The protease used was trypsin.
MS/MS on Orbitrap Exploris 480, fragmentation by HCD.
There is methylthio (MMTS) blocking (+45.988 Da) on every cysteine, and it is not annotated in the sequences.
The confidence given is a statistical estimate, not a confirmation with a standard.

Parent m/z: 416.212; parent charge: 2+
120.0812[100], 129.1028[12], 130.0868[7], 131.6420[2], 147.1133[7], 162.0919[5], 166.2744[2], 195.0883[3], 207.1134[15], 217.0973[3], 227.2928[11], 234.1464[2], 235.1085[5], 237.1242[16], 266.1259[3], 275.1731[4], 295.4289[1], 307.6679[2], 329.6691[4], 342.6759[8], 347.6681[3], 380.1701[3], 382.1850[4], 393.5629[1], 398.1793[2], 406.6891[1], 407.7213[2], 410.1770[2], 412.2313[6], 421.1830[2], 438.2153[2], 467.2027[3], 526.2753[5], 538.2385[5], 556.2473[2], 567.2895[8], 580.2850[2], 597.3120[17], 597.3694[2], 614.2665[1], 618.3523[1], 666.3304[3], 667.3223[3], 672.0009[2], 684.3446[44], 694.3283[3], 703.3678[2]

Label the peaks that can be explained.
147.1133 (y1); 275.1731 (y3); 412.2313 (y4); 526.2753 (y5); 597.3120 (y6); 684.3446 (y7); 342.6759 (y7^2+); 235.1085 (b2); 614.2665 (b6); 129.1028 (y1-H2O); 130.0868 (y1-NH3); 580.2850 (y6-NH3); 666.3304 (y7-H2O); 667.3223 (y7-NH3); 217.0973 (b2-H2O); 207.1134 (a2); 195.0883 (internal HG); 266.1259 (internal HGA); 380.1701 (internal ANHG); 410.1770 (internal SANH); 120.0812 (imm F)

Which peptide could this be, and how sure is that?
{"FSANHGAK": "90%"}

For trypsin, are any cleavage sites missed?
No.

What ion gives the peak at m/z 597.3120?
m/z 597.3120 represents y6, namely the last 6 residues (ANHGAK), charge 1+.

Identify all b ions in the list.
b2 and b6.

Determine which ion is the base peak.
At m/z 120.0812: imm F, corresponding to the immonium ion of phenylalanine.